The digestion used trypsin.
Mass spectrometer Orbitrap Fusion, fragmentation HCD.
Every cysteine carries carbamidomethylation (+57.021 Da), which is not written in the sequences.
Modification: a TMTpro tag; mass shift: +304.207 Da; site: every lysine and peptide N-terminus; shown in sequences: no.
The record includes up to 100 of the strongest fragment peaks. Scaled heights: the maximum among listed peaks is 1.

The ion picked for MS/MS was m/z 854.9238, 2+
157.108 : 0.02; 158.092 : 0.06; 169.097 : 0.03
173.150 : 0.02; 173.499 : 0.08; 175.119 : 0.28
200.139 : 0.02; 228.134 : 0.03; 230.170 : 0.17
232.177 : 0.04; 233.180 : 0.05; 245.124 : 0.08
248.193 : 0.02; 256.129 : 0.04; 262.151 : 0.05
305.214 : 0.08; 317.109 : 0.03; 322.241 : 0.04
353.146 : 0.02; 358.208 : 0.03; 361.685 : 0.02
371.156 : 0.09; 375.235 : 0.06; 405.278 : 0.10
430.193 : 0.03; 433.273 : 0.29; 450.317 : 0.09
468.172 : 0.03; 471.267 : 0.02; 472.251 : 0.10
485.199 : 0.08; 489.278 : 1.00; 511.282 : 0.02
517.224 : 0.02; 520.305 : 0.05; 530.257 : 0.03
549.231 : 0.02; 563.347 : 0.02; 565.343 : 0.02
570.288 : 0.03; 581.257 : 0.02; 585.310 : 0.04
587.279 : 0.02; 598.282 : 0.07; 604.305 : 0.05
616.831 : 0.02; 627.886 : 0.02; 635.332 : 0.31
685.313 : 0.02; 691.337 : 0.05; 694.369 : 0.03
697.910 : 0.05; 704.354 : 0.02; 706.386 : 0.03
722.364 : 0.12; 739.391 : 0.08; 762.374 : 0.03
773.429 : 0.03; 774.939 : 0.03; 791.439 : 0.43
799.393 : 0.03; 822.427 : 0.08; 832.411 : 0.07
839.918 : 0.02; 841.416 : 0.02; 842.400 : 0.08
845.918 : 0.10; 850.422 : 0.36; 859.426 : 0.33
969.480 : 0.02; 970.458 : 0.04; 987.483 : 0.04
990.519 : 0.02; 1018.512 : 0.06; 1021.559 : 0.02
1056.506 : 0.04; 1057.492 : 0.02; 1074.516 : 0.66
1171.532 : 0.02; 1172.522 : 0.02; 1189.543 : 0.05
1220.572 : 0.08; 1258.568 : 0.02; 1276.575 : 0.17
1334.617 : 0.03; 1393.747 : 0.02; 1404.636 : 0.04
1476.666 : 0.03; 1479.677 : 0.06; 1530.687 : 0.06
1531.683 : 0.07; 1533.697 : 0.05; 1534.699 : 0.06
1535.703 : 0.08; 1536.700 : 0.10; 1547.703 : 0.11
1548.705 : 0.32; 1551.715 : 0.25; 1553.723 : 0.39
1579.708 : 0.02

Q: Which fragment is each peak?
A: y1-H2O = 157.11; y1-NH3 = 158.09; internal PA = 169.10; y1 = 175.12; internal NL-CO = 200.14; internal NL = 228.13; y2-NH3 = 245.12; internal PAS = 256.13; y2 = 262.15; tag ion = 305.21; internal SDN = 317.11; y3-NH3 = 358.21; internal PASD = 371.16; y3 = 375.24; a1 = 405.28; internal SDNL = 430.19; b1 = 433.27; y4-H2O = 471.27; y4-NH3 = 472.25; internal PASDN = 485.20; y4 = 489.28; b2 = 520.31; y5-NH3 = 587.28; internal PASDNL = 598.28; y5 = 604.31; b3 = 635.33; y6 = 691.34; a4 = 694.37; b4-H2O = 704.35; b4 = 722.36; y7 = 762.37; a5 = 822.43; b5-H2O = 832.41; y8-H2O = 841.42; y8-NH3 = 842.40; parent-H2O(2+) = 845.92; b5 = 850.42; y8 = 859.43; y9-H2O = 969.48; y9-NH3 = 970.46; y9 = 987.48; a7 = 990.52; b7 = 1018.51; y10-H2O = 1056.51; y10-NH3 = 1057.49; y10 = 1074.52; y11-H2O = 1171.53; y11-NH3 = 1172.52; y11 = 1189.54; b9 = 1220.57; y12-H2O = 1258.57; y12 = 1276.58; b10 = 1334.62

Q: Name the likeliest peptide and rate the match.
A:
- QSDSQPASDNLSR 99%

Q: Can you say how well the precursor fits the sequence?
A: The deviation from the calculated m/z of 854.9247 is -1.1 ppm.